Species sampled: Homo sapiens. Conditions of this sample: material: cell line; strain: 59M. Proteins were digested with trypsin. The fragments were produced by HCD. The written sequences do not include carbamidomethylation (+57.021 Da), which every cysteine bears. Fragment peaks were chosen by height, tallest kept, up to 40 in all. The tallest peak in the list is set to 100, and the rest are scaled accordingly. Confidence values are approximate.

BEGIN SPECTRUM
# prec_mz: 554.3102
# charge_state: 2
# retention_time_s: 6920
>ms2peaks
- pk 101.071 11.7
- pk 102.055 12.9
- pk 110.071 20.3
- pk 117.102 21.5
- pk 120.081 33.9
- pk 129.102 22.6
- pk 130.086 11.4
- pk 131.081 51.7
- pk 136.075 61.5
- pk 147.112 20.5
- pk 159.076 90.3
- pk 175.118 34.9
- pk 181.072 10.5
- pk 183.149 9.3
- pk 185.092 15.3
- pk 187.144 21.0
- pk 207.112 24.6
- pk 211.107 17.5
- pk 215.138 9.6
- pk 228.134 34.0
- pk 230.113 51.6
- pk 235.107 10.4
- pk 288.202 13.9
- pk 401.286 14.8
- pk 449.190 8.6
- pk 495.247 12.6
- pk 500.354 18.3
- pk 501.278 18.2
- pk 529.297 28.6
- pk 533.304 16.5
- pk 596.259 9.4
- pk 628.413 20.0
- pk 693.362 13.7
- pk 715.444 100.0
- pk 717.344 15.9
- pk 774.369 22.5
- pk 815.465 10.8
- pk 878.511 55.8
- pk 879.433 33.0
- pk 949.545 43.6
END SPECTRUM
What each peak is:
* 175.118 = y1
* 288.202 = y2
* 401.286 = y3
* 500.354 = y4
* 628.413 = y5
* 715.444 = y6
* 878.511 = y7
* 949.545 = y8
* 159.076 = b2
* 230.113 = b3
* 131.081 = a2
* 207.112 = int(AY-28)
* 228.134 = int(QV)
* 235.107 = int(AY)
* 101.071 = imm Q
* 136.075 = imm Y
Rank 1: SAAYSQVLLR
Probability correct: 99%
Lower-ranked matches: n/a
Mods: none | Theoretical neutral mass: 1106.6084 Da | Stretches of unproven order: S1-A2